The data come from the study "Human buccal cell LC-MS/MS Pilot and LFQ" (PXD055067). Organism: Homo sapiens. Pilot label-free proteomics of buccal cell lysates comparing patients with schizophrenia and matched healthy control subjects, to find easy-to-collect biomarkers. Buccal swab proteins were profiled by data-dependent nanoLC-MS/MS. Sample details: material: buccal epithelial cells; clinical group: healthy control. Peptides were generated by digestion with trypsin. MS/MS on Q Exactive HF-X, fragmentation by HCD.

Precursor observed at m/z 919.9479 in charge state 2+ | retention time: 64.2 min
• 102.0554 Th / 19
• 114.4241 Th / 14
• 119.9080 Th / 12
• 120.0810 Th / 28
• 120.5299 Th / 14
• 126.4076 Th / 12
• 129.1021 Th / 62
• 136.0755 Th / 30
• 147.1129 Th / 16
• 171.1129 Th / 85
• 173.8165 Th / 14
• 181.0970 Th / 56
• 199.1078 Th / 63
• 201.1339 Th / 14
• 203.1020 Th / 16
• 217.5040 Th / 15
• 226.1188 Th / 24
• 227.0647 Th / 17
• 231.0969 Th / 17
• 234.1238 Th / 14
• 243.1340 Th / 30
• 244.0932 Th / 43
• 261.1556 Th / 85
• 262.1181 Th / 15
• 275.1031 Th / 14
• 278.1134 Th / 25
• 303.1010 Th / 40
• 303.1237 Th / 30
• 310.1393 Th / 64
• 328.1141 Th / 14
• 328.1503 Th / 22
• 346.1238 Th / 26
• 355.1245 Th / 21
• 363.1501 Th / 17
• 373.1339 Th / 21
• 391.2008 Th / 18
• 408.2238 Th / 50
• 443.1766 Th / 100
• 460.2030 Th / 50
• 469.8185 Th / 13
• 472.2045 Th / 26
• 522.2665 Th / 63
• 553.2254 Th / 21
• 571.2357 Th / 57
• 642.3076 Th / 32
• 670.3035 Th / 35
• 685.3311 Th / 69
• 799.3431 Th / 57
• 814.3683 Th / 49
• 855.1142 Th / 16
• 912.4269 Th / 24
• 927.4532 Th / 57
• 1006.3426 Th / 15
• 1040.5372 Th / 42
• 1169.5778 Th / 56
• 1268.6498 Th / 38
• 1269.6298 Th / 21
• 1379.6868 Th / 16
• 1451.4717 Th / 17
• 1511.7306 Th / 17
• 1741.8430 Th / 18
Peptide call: PTEDQVEILEYNFNK - high, 99%
Mods: none
Chemical formula: C82H123N19O29
Theoretical neutral mass: 1837.8734 Da
Share of listed intensity explained: 81%
Bond coverage: 14 of 14
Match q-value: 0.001
Protein: Homeodomain-only protein (HOPX, Q9BPY8)
Protein's organism: Homo sapiens
Precursor neutral mass: 1837.881 Da
Cleavage: one end was not made by the enzyme
Order not fixed by the main ion series: none
Assigned peaks: 147.11 -> y1 | 261.16 -> y2 | 408.22 -> y3 | 522.27 -> y4 | 685.33 -> y5 | 814.37 -> y6 | 927.45 -> y7 | 1040.54 -> y8 | 1169.58 -> y9 | 1268.65 -> y10 | 1511.73 -> y12 | 1741.84 -> y14 | 199.11 -> b2 | 328.15 -> b3 | 443.18 -> b4 | 571.24 -> b5 | 670.30 -> b6 | 799.34 -> b7 | 912.43 -> b8 | 129.10 -> y1-H2O | 391.20 -> y3-NH3 | 1379.69 -> y11-NH3 | 181.10 -> b2-H2O | 310.14 -> b3-H2O | 553.23 -> b5-H2O | 171.11 -> a2 | 642.31 -> a6 | 203.10 -> int(TE-CO) | 231.10 -> int(TE) | 234.12 -> int(NF-CO) | 243.13 -> int(EI) | 244.09 -> int(DQ) | 262.12 -> int(NF) | 278.11 -> int(YN) | 328.11 -> int(TED-H2O) | 346.12 -> int(TED) | 355.12 -> int(EDQ-H2O) | 373.13 -> int(EDQ) | 472.20 -> int(EDQV) | 102.06 -> imm. E | 120.08 -> imm. F | 136.08 -> imm. Y